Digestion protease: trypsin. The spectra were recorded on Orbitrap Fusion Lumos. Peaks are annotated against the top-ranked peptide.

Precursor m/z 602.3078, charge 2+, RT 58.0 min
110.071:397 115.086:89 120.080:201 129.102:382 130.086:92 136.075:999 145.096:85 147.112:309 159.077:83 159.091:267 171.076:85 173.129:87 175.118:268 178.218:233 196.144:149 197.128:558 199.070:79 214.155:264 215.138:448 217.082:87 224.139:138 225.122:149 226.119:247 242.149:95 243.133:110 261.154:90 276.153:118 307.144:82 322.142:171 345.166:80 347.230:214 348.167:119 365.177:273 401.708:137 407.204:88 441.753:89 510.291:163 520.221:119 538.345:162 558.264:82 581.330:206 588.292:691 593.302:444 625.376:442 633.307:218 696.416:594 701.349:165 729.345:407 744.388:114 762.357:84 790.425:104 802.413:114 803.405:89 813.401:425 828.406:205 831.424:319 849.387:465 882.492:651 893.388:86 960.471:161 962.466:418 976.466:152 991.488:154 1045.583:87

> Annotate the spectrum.
y1: 147.112
y2: 276.153
y4: 520.221
y5: 633.307
y6: 762.357
y7: 849.387
y8: 962.466
b2: 242.149
y1-H2O: 129.102
y1-NH3: 130.086
b2-H2O: 224.139
b2-NH3: 225.122
a2: 214.155
p-H2O++: 593.302

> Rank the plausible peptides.
QLLSELDEEK
Chance of being right: 99%

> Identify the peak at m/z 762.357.
m/z 762.357 is y6: the last 6 residues (ELDEEK), charge 1+.

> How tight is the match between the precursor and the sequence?
Theoretical m/z 602.3088; mass error -1.7 ppm.